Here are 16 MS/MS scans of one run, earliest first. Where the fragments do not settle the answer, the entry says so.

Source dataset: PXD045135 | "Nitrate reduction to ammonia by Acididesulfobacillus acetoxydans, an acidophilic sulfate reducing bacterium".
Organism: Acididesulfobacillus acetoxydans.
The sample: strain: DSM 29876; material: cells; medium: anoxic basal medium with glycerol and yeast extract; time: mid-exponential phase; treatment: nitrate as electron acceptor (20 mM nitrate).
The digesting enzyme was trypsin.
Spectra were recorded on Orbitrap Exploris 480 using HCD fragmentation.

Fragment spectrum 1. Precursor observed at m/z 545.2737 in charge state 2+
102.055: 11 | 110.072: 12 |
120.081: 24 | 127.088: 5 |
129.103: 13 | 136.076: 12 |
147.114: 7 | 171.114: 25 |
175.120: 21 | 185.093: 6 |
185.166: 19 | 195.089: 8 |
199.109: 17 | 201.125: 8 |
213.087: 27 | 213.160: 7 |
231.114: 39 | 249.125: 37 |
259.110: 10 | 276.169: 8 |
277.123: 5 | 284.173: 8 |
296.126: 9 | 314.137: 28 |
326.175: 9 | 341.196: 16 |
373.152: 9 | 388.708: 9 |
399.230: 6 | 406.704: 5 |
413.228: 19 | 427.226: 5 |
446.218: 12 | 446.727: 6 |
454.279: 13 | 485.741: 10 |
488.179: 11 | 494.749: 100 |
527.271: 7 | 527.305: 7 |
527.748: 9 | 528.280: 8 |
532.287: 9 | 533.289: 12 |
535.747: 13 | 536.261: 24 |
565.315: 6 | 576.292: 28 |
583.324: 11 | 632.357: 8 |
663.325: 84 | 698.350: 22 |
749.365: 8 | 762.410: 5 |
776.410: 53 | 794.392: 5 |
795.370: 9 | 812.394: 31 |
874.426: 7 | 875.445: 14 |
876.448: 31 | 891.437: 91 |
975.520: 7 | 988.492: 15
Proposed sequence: TPDLSYHTR
Conf.: 99%
Theoretical neutral mass: 1088.5251 Da
Bonds covered: 8 of 8
Identified fragments: 175.12 is y1 +R, 276.17 is y2 +T, 413.23 is y3 +H, 576.29 is y4 +Y, 663.33 is y5 +S, 776.41 is y6 +L, 388.71 is y6 2+, 891.44 is y7 +D, 446.22 is y7 2+, 988.49 is y8 +P, 494.75 is y8 2+, 199.11 is b2 +TP, 314.14 is b3 +D, 427.23 is b4 +L, 485.74 is y8-H2O 2+, 296.13 is b3-H2O, 171.11 is a2, 185.09 is internal PD-CO, 201.13 is internal LS, 213.09 is internal PD, 326.18 is internal PDL, 110.07 is immonium H, 136.08 is immonium Y

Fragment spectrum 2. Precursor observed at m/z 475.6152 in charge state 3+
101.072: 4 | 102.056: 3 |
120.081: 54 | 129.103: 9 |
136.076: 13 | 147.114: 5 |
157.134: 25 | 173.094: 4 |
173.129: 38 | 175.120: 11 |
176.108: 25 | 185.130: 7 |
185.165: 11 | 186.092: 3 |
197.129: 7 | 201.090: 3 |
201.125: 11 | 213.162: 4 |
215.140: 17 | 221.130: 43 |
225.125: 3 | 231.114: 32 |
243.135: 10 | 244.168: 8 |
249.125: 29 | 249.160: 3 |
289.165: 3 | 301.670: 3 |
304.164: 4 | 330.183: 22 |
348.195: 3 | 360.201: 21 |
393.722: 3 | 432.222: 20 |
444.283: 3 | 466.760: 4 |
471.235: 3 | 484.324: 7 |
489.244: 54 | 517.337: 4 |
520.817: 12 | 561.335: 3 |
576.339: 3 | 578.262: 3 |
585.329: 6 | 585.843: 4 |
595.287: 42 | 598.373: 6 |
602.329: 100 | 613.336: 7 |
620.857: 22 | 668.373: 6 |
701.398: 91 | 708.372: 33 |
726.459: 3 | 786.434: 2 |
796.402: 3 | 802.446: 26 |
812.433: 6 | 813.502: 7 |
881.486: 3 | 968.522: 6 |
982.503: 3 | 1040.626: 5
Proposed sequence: AIAEGGLSKNPVLR
Conf.: 90%
Theoretical neutral mass: 1423.8147 Da
Bonds covered: 8 of 13
Identified fragments: 175.12 is y1 +R, 484.32 is y4 +PVL, 598.37 is y5 +N, 726.46 is y6 +K, 813.50 is y7 +S, 1040.63 is y10 +GGL, 520.82 is y10 2+, 585.33 is y11 2+ +E, 620.86 is y12 2+ +A, 185.13 is b2 +AI, 576.34 is y11-H2O 2+, 157.13 is a2, 102.06 is immonium E
Probable co-eluting peptide: FTVIEANR, charge 2, m/z 475.26; its peaks: 249.13 is b2, 289.17 is y2, 348.20 is b3, 360.20 is y3, 489.24 is y4, 602.33 is y5, 701.40 is y6, 802.45 is y7

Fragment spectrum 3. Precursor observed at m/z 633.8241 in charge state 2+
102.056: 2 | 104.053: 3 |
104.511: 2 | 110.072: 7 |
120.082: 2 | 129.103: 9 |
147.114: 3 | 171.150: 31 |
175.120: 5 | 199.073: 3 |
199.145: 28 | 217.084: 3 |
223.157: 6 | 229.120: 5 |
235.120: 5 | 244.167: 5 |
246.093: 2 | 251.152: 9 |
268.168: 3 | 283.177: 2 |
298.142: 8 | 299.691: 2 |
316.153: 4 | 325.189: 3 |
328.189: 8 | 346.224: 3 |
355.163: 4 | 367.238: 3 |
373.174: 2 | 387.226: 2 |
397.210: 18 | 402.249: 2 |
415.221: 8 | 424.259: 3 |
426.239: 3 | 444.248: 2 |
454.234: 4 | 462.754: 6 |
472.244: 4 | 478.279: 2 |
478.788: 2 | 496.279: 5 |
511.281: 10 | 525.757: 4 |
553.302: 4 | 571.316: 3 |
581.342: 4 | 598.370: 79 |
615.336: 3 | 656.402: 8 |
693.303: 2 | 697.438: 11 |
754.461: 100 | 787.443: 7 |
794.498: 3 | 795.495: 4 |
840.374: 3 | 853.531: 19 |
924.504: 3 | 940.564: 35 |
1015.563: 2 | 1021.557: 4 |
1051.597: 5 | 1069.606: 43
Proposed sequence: MNPHMPLEGLK
Conf.: 90%
Theoretical neutral mass: 1265.6260 Da
Bonds covered: 5 of 10
Identified fragments: 147.11 is y1 +K, 656.40 is y6, 787.44 is y7 +M, 924.50 is y8 +H, 462.75 is y8 2+, 1021.56 is y9 +P, 511.28 is y9 2+, 246.09 is b2 +MN, 129.10 is y1-H2O, 102.06 is immonium E, 104.05 is immonium M, 110.07 is immonium H
Probable co-eluting peptide: VVESVGVPVQVR, charge 2, m/z 634.38; its peaks: 175.12 is y1, 199.15 is b2, 328.19 is b3, 402.25 is y3, 415.22 is b4, 571.32 is b6, 598.37 is y5, 697.44 is y6, 754.46 is y7, 853.53 is y8, 940.56 is y9, 1069.61 is y10

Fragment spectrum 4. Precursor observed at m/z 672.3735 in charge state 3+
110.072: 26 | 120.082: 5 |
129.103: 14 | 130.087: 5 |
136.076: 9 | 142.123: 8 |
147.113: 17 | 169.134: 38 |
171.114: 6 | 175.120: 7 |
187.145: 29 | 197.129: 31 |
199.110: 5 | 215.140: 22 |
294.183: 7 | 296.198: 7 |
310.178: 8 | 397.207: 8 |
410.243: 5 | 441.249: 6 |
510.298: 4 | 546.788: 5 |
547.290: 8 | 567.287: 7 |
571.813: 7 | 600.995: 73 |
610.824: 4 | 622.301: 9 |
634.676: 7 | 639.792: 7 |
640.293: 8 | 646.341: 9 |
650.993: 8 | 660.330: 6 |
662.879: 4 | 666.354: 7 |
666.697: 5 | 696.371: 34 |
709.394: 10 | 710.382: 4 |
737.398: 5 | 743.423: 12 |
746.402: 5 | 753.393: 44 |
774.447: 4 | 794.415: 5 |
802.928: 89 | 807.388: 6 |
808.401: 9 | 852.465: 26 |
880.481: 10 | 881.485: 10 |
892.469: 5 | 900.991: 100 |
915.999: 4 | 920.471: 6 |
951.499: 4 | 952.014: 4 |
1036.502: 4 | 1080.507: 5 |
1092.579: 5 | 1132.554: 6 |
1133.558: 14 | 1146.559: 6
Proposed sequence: ITPVVNPVRGGTDGAALSYK
Conf.: 99%
Theoretical neutral mass: 2014.0847 Da
Bonds covered: 11 of 19
Identified fragments: 147.11 is y1 +K, 310.18 is y2 +Y, 397.21 is y3 +S, 199.11 is y3 2+, 510.30 is y4 +L, 709.39 is y7 +GAA, 696.37 is y14 2+, 753.39 is y15 2+ +N, 802.93 is y16 2+ +V, 852.47 is y17 2+ +V, 900.99 is y18 2+ +P, 601.00 is y18 3+, 951.50 is y19 2+ +T, 634.68 is y19 3+, 215.14 is b2 +IT, 129.10 is y1-H2O, 130.09 is y1-NH3, 807.39 is y8-NH3, 794.42 is y16-NH3 2+, 892.47 is y18-NH3 2+, 197.13 is b2-H2O, 294.18 is b3-H2O, 187.15 is a2, 666.70 is parent-NH3 3+, 296.20 is internal PVV, 410.24 is internal PVVN, 136.08 is immonium Y
Probable co-eluting peptide: GRVPVYAHPDLFAGHYGR, charge 3, m/z 671.35; its peaks: 175.12 is y1, 660.33 is y6, 743.42 is b7, 880.48 is b8, 1132.55 is y10

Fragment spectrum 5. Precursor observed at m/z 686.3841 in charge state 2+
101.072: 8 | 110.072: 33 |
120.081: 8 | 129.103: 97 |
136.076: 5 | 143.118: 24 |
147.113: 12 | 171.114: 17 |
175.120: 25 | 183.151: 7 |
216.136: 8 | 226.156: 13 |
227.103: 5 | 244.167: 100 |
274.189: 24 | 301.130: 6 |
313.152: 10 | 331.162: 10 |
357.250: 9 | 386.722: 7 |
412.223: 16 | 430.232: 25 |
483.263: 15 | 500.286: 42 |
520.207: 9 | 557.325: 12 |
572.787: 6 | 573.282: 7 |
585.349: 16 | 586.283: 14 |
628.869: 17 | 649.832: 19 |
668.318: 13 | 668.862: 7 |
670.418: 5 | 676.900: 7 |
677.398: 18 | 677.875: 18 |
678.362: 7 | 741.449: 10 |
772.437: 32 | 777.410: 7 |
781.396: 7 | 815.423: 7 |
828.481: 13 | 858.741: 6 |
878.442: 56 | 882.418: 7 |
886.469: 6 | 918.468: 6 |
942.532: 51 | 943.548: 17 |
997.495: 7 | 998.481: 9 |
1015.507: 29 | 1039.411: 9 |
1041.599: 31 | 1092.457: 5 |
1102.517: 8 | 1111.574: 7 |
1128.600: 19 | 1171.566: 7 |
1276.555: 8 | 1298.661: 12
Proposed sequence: DSKVNSALAEIPK
Conf.: 99%
Theoretical neutral mass: 1370.7405 Da
Bonds covered: 12 of 12
Identified fragments: 147.11 is y1 +K, 244.17 is y2 +P, 357.25 is y3 +I, 557.33 is y5 +AE, 670.42 is y6 +L, 741.45 is y7 +A, 828.48 is y8 +S, 942.53 is y9 +N, 1041.60 is y10 +V, 585.35 is y11 2+ +K, 628.87 is y12 2+ +S, 331.16 is b3 +DSK, 430.23 is b4 +V, 815.42 is b8, 886.47 is b9 +A, 1015.51 is b10 +E, 1128.60 is b11 +I, 129.10 is y1-H2O, 226.16 is y2-H2O, 313.15 is b3-H2O, 412.22 is b4-H2O, 997.50 is b10-H2O, 998.48 is b10-NH3, 1111.57 is b11-NH3, 677.88 is parent-NH3 2+, 216.14 is internal SK

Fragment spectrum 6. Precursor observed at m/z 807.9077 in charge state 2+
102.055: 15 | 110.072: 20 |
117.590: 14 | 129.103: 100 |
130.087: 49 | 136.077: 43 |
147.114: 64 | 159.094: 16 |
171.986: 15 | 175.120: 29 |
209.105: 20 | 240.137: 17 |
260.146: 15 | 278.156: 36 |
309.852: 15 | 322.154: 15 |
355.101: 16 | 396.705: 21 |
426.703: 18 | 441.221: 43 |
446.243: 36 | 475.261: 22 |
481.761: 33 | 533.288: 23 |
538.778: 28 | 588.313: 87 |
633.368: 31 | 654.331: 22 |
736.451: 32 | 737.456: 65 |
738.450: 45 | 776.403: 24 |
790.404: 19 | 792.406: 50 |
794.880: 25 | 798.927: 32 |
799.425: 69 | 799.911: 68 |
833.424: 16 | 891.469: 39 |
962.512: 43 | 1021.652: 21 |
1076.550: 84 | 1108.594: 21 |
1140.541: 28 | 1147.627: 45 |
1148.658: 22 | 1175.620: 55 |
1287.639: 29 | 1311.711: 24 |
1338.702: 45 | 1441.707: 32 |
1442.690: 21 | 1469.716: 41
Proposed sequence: KGAAFGSYGWSGEAVK
Conf.: 90%
Theoretical neutral mass: 1613.7838 Da
Bonds covered: 4 of 15
Identified fragments: 147.11 is y1 +K, 776.40 is y7, 833.42 is y8 +G, 1140.54 is y11 +GSY, 475.26 is b5, 129.10 is y1-H2O, 130.09 is y1-NH3, 240.14 is b3-NH3, 102.06 is immonium E, 136.08 is immonium Y, 159.09 is immonium W
Probable co-eluting peptide: RGSLSYQVANVYMK, charge 2, m/z 808.42; its peaks: 278.16 is y2, 441.22 is y3, 654.33 is y5, 792.41 is b7, 891.47 is b8, 962.51 is b9, 1076.55 is b10, 1175.62 is b11

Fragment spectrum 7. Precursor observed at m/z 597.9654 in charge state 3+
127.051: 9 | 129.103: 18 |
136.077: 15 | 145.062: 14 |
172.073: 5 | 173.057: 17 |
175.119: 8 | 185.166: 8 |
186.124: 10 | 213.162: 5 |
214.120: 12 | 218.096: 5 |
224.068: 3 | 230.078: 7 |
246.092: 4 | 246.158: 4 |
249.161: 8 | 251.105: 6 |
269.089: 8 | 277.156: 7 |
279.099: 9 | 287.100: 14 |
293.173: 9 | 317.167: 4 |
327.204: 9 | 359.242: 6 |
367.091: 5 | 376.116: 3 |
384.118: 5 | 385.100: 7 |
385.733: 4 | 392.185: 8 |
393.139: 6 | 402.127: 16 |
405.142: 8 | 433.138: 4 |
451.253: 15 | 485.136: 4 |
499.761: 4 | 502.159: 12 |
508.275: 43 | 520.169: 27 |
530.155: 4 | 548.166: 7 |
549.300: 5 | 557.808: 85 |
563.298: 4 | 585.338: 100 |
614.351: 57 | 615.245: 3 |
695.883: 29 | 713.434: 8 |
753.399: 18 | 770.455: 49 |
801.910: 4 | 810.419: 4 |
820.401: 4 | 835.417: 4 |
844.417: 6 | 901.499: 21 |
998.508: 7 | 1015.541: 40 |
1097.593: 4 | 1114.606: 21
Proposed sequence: DGNDYIVNMGKPEIAR
Conf.: 99%
Theoretical neutral mass: 1790.8621 Da
Bonds covered: 13 of 15
Identified fragments: 175.12 is y1 +R, 246.16 is y2 +A, 359.24 is y3 +I, 585.34 is y5 +PE, 293.17 is y5 2+, 713.43 is y6 +K, 770.46 is y7 +G, 385.73 is y7 2+, 901.50 is y8 +M, 451.25 is y8 2+, 1015.54 is y9 +N, 508.28 is y9 2+, 1114.61 is y10 +V, 557.81 is y10 2+, 614.35 is y11 2+ +I, 695.88 is y12 2+ +Y, 753.40 is y13 2+ +D, 810.42 is y14 2+ +N, 173.06 is b2 +DG, 287.10 is b3 +N, 402.13 is b4 +D, 998.51 is y9-NH3, 499.76 is y9-NH3 2+, 549.30 is y10-NH3 2+, 801.91 is y14-NH3 2+, 269.09 is b3-H2O, 384.12 is b4-H2O, 385.10 is b4-NH3, 548.17 is b5-NH3, 145.06 is a2, 172.07 is internal GN, 185.17 is internal IV-CO, 186.12 is internal GK, 213.16 is internal IV, 214.12 is internal VN, 218.10 is internal NM-CO, 230.08 is internal ND, 246.09 is internal NM, 249.16 is internal YI-CO, 251.11 is internal DY-CO, 277.16 is internal YI, 279.10 is internal DY, 317.17 is internal MGK, 327.20 is internal IVN, 392.19 is internal DYI, 136.08 is immonium Y

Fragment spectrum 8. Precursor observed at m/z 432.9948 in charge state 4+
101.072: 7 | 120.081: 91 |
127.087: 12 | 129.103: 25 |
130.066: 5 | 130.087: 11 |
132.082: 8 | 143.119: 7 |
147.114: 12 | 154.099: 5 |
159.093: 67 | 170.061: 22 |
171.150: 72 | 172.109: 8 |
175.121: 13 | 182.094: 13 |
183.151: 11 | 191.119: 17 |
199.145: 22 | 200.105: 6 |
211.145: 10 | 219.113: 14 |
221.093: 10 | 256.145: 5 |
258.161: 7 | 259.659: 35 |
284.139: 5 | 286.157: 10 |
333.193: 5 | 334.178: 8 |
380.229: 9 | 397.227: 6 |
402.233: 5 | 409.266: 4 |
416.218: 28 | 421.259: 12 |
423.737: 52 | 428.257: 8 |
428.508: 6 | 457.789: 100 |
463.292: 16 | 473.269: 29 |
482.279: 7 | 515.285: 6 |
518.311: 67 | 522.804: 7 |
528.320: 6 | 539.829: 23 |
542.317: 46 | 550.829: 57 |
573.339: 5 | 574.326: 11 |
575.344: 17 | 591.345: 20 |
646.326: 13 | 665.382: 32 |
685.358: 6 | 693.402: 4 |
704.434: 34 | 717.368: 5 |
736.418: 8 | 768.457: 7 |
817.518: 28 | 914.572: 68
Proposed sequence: GLKEEQVWVSLERR
Conf.: 90%
Theoretical neutral mass: 1727.9319 Da
Bonds covered: 6 of 13
Identified fragments: 175.12 is y1 +R, 573.34 is y4 +LER, 380.23 is y6 2+ +VS, 473.27 is y7 2+ +W, 522.80 is y8 2+ +V, 428.26 is b4, 685.36 is b6 +EQ, 334.18 is b6-H2O 2+, 143.12 is a2, 101.07 is immonium Q, 159.09 is immonium W
Probable co-eluting peptide: VVWPLIQTSKK, charge 3, m/z 433.60; its peaks: 147.11 is y1, 199.15 is b2, 463.29 is y4, 482.28 is b4, 591.35 is y5, 704.43 is y6, 817.52 is y7, 914.57 is y8

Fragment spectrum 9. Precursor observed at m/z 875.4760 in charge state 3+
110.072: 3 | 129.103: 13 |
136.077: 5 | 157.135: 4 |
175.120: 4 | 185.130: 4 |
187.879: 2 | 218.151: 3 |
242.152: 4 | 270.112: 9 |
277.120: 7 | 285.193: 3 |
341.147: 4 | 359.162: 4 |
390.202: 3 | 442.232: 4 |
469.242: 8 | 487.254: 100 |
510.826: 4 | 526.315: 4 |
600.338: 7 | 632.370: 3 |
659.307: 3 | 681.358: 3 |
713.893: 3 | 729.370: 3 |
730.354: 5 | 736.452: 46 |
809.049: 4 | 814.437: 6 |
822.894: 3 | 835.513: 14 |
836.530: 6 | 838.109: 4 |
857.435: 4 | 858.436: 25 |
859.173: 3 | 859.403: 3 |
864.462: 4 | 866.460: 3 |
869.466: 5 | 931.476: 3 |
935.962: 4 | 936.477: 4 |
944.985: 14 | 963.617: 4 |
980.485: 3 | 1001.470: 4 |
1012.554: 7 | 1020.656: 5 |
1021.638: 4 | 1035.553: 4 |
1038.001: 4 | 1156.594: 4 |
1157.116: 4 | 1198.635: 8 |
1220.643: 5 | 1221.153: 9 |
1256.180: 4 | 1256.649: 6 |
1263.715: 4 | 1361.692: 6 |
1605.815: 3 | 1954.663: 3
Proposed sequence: LAGAEIARTEWYNEGKVPLHTLR
Conf.: 99%
Theoretical neutral mass: 2623.3871 Da
Bonds covered: 15 of 22
Identified fragments: 175.12 is y1 +R, 526.32 is y4 +HTL, 736.45 is y6 +PL, 835.51 is y7 +V, 963.62 is y8 +K, 1020.66 is y9 +G, 510.83 is y9 2+, 1263.72 is y11 +NE, 632.37 is y11 2+, 713.89 is y12 2+ +Y, 1035.55 is y17 2+, 1156.59 is y19 2+ +EI, 1220.64 is y21 2+ +GA, 1256.18 is y22 2+ +A, 185.13 is b2 +LA, 242.15 is b3 +G, 442.23 is b5 +AE, 1012.55 is b10, 1198.64 is b11 +W, 1361.69 is b12 +Y, 681.36 is b12 2+, 944.99 is b17 2+, 866.46 is b9-NH3, 729.37 is b13-H2O 2+, 822.89 is b15-NH3 2+, 935.96 is b17-H2O 2+, 936.48 is b17-NH3 2+, 157.14 is a2, 869.47 is parent-H2O 3+, 285.19 is internal GKV, 110.07 is immonium H, 136.08 is immonium Y, 1221.15 is y21 2+ isotope

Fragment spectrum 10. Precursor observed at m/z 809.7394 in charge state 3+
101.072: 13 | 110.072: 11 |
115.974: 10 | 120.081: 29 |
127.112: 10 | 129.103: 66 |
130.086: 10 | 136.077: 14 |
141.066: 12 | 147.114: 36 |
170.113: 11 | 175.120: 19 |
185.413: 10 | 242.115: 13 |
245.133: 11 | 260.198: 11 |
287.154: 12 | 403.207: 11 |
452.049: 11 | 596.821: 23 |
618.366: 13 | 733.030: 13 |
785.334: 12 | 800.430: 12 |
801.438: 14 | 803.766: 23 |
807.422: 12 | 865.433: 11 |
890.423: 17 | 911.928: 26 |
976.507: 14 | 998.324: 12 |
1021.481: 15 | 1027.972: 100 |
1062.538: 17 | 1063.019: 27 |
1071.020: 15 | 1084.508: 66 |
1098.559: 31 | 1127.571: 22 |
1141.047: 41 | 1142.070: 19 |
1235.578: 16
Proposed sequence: FRPWGFSGGQDGSRNEFEILK
Conf.: 60%
Competing matches: none of these - 40%
Identified fragments: 147.11 is y1 +K, 260.20 is y2 +L, 596.82 is y10 2+, 1235.58 is b11, 1027.97 is b18 2+, 1084.51 is b19 2+ +I, 1141.05 is b20 2+ +L, 129.10 is y1-H2O, 130.09 is y1-NH3, 287.15 is b2-NH3, 101.07 is immonium Q, 120.08 is immonium F

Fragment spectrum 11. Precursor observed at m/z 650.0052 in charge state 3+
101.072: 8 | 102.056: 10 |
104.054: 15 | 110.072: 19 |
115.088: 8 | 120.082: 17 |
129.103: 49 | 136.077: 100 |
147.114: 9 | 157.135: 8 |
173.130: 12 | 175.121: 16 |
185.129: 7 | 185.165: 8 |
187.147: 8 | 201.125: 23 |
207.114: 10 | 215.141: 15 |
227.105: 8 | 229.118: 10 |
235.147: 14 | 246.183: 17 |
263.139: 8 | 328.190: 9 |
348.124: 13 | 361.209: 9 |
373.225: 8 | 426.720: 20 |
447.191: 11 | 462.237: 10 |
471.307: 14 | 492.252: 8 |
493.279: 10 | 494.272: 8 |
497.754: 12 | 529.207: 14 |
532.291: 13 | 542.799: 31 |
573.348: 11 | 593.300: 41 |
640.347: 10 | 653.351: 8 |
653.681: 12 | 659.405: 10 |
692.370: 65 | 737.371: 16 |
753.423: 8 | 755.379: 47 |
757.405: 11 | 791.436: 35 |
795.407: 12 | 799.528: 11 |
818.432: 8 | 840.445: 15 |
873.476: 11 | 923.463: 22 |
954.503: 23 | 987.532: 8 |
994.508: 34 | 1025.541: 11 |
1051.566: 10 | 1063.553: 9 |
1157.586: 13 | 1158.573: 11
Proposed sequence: LIHEFDPAAYVVTMDVK
Conf.: 99%
Theoretical neutral mass: 1946.9812 Da
Bonds covered: 13 of 16
Identified fragments: 147.11 is y1 +K, 246.18 is y2 +V, 361.21 is y3 +D, 492.25 is y4 +M, 593.30 is y5 +T, 692.37 is y6 +V, 791.44 is y7 +V, 954.50 is y8 +Y, 1025.54 is y9 +A, 493.28 is b4, 640.35 is b5 +F, 755.38 is b6 +D, 426.72 is b7 2+ +P, 923.46 is b8 +A, 462.24 is b8 2+, 994.51 is b9 +A, 497.75 is b9 2+, 1157.59 is b10 +Y, 129.10 is y1-H2O, 737.37 is b6-H2O, 173.13 is internal VT-CO, 201.13 is internal VT, 235.15 is internal YV-CO, 263.14 is internal YV, 348.12 is internal TMD, 447.19 is internal VTMD, 529.21 is internal HEFD, 102.06 is immonium E, 104.05 is immonium M, 110.07 is immonium H, 120.08 is immonium F, 136.08 is immonium Y

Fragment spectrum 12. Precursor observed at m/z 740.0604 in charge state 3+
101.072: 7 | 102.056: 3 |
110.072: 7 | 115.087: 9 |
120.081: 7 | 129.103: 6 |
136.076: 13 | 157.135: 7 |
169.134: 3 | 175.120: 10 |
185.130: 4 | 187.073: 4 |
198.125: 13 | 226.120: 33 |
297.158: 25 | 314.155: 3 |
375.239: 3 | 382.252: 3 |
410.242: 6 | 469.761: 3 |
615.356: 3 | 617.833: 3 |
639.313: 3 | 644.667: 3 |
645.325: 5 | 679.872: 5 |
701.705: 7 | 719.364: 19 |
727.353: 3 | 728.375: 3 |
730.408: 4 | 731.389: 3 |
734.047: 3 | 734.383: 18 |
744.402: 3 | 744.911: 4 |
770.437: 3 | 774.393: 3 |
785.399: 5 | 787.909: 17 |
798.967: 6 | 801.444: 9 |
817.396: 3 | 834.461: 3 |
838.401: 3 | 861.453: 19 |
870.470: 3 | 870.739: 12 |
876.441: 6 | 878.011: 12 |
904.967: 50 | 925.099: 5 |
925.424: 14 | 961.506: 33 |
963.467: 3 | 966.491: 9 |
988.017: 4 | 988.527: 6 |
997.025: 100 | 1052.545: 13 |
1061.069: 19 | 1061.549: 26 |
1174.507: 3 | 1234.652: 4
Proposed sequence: PQALSFSEELTEVQSQLRR
Conf.: 99%
Theoretical neutral mass: 2217.1390 Da
Bonds covered: 10 of 18
Identified fragments: 175.12 is y1 +R, 615.36 is y10 2+, 679.87 is y11 2+ +E, 744.40 is y12 2+ +E, 787.91 is y13 2+ +S, 861.45 is y14 2+ +F, 904.97 is y15 2+ +S, 961.51 is y16 2+ +L, 997.03 is y17 2+ +A, 1061.07 is y18 2+ +Q, 226.12 is b2 +PQ, 297.16 is b3 +A, 410.24 is b4 +L, 770.44 is y6-NH3, 988.02 is y17-H2O 2+, 988.53 is y17-NH3 2+, 1052.55 is y18-NH3 2+, 198.13 is a2, 734.05 is parent-H2O 3+, 734.38 is parent-NH3 3+, 157.14 is internal AL-CO, 185.13 is internal AL, 101.07 is immonium Q, 102.06 is immonium E, 120.08 is immonium F

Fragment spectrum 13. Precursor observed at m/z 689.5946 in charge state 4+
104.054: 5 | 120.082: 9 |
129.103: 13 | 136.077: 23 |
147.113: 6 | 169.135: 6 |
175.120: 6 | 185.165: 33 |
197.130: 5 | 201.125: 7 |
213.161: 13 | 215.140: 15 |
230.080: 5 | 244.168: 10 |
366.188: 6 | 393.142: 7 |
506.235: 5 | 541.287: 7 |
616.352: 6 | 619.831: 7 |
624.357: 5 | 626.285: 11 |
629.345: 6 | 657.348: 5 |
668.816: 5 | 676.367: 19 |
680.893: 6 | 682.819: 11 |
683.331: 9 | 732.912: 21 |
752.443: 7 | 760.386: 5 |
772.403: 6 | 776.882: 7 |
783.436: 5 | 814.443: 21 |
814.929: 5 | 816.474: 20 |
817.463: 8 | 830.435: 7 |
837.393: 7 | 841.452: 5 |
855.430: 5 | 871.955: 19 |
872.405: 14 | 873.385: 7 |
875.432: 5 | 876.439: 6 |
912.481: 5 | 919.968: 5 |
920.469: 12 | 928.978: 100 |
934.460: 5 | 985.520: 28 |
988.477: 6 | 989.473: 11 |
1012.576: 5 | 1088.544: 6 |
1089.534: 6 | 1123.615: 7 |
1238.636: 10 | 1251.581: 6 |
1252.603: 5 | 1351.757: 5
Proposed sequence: TKKDEEEFEDIYTDPVSLMQLPK
Conf.: 90%
Theoretical neutral mass: 2754.3310 Da
Bonds covered: 8 of 22
Identified fragments: 147.11 is y1 +K, 244.17 is y2 +P, 616.35 is y5 +MQL, 816.47 is y7 +SL, 1012.58 is y9 +PV, 366.19 is b6 2+, 626.29 is b10 2+, 682.82 is b11 2+ +I, 872.41 is b14 2+ +YTD, 129.10 is y1-H2O, 989.47 is b8-H2O, 104.05 is immonium M, 120.08 is immonium F, 136.08 is immonium Y

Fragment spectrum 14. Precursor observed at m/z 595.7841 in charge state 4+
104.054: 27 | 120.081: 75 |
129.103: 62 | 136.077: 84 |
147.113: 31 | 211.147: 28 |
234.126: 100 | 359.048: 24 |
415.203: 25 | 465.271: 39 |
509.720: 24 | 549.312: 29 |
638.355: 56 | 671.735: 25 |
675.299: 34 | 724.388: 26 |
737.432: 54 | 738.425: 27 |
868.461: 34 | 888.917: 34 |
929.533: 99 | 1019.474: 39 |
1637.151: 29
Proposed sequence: LGGDDFDQRVMDYMVSEFKK
Conf.: 90%
Theoretical neutral mass: 2379.0875 Da
Bonds covered: 6 of 19
Identified fragments: 147.11 is y1 +K, 638.36 is y5, 737.43 is y6 +V, 868.46 is y7 +M, 1019.47 is y16 2+, 675.30 is b12 2+, 129.10 is y1-H2O, 104.05 is immonium M, 120.08 is immonium F, 136.08 is immonium Y

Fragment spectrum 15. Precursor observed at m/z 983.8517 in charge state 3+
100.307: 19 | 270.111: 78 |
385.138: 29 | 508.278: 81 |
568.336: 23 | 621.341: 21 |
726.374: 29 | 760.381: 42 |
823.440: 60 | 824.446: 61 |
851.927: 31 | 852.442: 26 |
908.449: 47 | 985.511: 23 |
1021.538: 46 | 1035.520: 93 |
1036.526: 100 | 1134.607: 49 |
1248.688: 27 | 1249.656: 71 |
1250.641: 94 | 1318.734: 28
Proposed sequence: EGIAHLSEALLDPGDIALVPDPAFPTYK
Conf.: 90%
Theoretical neutral mass: 2948.5171 Da
Bonds covered: 10 of 27
Identified fragments: 508.28 is y4, 726.37 is y6 +AF, 823.44 is y7 +P, 1035.52 is y9 +PD, 621.34 is b6, 908.45 is b9 +SEA, 1021.54 is b10 +L, 1134.61 is b11 +L, 1249.66 is b12 +D, 851.93 is b17 2+, 270.11 is internal DPG, 385.14 is internal DPGD, 824.45 is y7 isotope, 1036.53 is y9 isotope

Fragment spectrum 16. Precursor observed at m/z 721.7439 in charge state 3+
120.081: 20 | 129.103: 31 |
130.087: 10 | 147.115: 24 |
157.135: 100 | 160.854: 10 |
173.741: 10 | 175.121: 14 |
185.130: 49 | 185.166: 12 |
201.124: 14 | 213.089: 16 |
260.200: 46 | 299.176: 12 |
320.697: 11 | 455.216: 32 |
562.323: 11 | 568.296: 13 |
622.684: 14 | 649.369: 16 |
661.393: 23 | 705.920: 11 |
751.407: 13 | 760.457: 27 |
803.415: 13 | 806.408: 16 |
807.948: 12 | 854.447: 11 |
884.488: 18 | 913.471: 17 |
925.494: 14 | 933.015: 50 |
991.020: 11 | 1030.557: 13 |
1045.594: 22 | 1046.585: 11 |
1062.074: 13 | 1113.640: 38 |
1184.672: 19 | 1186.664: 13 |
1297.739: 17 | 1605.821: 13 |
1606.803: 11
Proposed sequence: ALNPDLEIIAPWRLWDIK
Conf.: 99%
Theoretical neutral mass: 2162.1888 Da
Bonds covered: 10 of 17
Identified fragments: 147.12 is y1 +K, 260.20 is y2 +I, 1113.64 is y8, 1184.67 is y9 +A, 1297.74 is y10 +I, 649.37 is y10 2+, 705.92 is y11 2+ +I, 884.49 is y14 2+ +DLE, 933.02 is y15 2+ +P, 1046.59 is y17 2+ +LN, 185.13 is b2 +AL, 299.18 is b3 +N, 129.10 is y1-H2O, 130.09 is y1-NH3, 157.14 is a2, 213.09 is internal PD, 455.22 is internal PDLE